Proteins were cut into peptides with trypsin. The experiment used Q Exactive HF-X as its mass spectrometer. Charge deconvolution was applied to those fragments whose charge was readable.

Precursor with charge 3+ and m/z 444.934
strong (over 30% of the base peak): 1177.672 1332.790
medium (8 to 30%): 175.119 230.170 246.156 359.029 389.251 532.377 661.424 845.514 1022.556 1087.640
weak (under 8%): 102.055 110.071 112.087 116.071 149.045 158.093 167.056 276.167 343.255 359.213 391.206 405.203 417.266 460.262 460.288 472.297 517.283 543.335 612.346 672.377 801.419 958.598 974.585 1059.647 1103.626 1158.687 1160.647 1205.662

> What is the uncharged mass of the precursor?
In daltons, 1331.780, from (m/z − 1.00728) × 3.

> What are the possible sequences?
[TMT6plex]-ELAEEK[TMT6plex]R, 0.99

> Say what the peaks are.
102.055 (immonium E) | 112.087 (immonium R-NH3) | 158.093 (y(1)-NH3) | 175.119 (y(1)) | 230.170 (cleaved tag) | 359.213 (b(1)) | 472.297 (b(2)) | 532.377 (y(2)) | 543.335 (b(3)) | 661.424 (y(3)) | 672.377 (b(4)) | 801.419 (b(5)) | 974.585 (y(6)) | 1158.687 (b(6)) | 1332.790 (parent)

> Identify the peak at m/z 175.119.
At m/z 175.119 the ion is y(1), which denotes the last residue (R), charge 1+.

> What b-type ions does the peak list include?
b1, b2, b3, b4, b5 and b6.

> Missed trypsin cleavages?
It contains 1, located after K6.